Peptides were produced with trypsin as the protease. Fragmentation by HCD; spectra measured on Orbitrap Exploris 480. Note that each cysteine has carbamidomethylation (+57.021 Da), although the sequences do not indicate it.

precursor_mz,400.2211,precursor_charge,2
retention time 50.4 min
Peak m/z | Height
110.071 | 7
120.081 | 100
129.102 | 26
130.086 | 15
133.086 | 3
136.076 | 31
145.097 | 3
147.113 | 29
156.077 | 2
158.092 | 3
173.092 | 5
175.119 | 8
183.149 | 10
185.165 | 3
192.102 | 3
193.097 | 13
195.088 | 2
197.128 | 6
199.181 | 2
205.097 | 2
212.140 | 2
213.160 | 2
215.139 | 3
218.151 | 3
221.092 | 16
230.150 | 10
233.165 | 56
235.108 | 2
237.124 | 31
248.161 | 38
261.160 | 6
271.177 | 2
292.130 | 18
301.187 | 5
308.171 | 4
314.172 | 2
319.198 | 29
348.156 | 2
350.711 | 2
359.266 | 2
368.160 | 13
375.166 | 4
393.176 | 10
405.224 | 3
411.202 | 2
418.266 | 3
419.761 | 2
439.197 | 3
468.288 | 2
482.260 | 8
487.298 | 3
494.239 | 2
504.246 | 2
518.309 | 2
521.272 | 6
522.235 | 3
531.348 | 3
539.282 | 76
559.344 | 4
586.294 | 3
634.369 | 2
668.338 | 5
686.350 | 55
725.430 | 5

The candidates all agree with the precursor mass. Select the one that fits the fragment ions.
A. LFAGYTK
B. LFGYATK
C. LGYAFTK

B, sequence LFGYATK. Number of matched b and y ions: 5 for A, 7 for B and 3 for C.

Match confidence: 0.99
Peak assignments:
m/z 120.081: immonium F
m/z 129.102: y1-H2O
m/z 130.086: y1-NH3
m/z 136.076: immonium Y
m/z 145.097: int AT-CO
m/z 147.113: y1
m/z 173.092: int AT
m/z 193.097: int GY-CO
m/z 205.097: int FG
m/z 221.092: int GY
m/z 230.150: y2-H2O
m/z 233.165: a2
m/z 235.108: int YA
m/z 248.161: y2
m/z 261.160: b2
m/z 292.130: int GYA
m/z 301.187: y3-H2O
m/z 319.198: y3
m/z 368.160: int FGY
m/z 393.176: int GYAT
m/z 439.197: int FGYA
m/z 482.260: y4
m/z 521.272: y5-H2O
m/z 539.282: y5
m/z 668.338: y6-H2O
m/z 686.350: y6